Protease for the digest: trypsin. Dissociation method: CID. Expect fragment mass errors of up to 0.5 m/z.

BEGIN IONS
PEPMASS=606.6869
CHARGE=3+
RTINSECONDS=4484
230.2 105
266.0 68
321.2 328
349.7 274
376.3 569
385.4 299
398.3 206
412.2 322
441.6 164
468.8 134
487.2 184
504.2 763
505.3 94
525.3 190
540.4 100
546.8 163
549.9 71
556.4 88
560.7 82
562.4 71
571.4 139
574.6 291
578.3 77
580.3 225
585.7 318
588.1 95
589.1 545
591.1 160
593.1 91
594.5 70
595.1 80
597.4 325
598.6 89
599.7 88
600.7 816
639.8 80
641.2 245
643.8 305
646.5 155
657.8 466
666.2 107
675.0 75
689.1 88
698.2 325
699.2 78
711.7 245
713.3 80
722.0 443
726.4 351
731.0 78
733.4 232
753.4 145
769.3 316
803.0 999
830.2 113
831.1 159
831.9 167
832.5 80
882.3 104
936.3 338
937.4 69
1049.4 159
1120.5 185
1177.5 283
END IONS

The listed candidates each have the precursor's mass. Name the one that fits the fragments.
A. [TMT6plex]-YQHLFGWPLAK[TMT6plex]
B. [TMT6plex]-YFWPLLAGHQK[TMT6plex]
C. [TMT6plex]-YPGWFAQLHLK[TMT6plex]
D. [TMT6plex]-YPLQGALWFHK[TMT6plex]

The answer is [TMT6plex]-YFWPLLAGHQK[TMT6plex], option B. Matching the b and y ions to the spectrum gives 5 for A, 21 for B, 5 for C and 4 for D.

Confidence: 99%
Peak labels:
  321.2 y3++
  349.7 y4++
  376.3 y1
  385.4 y5++
  441.6 y6++
  468.8 b5++
  487.2 y2-NH3
  504.2 y2
  505.3 y2 isotope
  525.3 b6++
  540.4 b2
  546.8 y8++
  560.7 b7++
  580.3 b8-H2O++
  589.1 b8++
  600.7 precursor-H2O+++
  639.8 y9++
  641.2 y3
  657.8 b9++
  698.2 y4 or a3
  722.0 b10++
  726.4 b3
  769.3 y5
  882.3 y6
  936.3 b5
  937.4 b5 isotope
  1049.4 b6
  1120.5 b7
  1177.5 b8